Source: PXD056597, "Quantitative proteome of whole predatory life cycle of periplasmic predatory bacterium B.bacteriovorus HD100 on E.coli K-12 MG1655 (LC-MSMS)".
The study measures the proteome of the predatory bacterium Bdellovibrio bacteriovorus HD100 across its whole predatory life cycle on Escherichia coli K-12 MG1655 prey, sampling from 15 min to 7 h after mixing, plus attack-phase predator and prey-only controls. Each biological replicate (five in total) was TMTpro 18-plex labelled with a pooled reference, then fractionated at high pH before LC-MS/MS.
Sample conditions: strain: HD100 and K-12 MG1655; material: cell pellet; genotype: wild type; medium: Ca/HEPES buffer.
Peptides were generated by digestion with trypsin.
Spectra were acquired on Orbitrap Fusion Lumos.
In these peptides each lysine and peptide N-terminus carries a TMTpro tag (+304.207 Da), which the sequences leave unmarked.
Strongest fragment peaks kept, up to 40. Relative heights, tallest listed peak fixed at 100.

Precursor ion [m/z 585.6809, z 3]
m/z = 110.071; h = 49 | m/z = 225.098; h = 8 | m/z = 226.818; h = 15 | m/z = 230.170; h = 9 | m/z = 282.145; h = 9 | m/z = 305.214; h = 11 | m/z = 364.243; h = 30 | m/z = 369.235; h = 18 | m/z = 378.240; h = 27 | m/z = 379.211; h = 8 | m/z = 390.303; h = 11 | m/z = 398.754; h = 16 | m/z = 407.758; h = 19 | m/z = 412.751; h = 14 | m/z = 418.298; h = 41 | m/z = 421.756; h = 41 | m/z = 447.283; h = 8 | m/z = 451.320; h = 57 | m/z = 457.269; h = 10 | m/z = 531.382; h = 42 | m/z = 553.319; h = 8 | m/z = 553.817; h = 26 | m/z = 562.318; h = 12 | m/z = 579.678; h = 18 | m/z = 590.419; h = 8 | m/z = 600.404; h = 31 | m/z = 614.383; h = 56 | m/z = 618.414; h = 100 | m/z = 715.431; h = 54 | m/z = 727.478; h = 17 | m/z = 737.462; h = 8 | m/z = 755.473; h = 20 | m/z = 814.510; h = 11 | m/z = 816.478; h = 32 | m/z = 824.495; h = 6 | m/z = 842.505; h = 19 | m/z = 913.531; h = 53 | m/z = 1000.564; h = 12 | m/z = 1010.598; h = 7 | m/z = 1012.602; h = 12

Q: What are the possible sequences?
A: LLSHSPTTYK
Estimated confidence: near certain

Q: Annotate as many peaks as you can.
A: [(110.07, "immonium H"), (225.10, "int SH"), (305.21, "whole tag"), (369.24, "b4-H2O++"), (378.24, "b4++"), (390.30, "a1"), (412.75, "b5-H2O++"), (418.30, "b1"), (421.76, "b5++"), (451.32, "y1"), (457.27, "y5++"), (531.38, "b2"), (579.68, "precursor-H2O+++"), (590.42, "a3"), (600.40, "b3-H2O"), (614.38, "y2"), (618.41, "b3"), (715.43, "y3"), (727.48, "a4"), (737.46, "b4-H2O"), (755.47, "b4"), (814.51, "a5"), (816.48, "y4"), (824.50, "b5-H2O"), (842.51, "b5"), (913.53, "y5"), (1000.56, "y6")]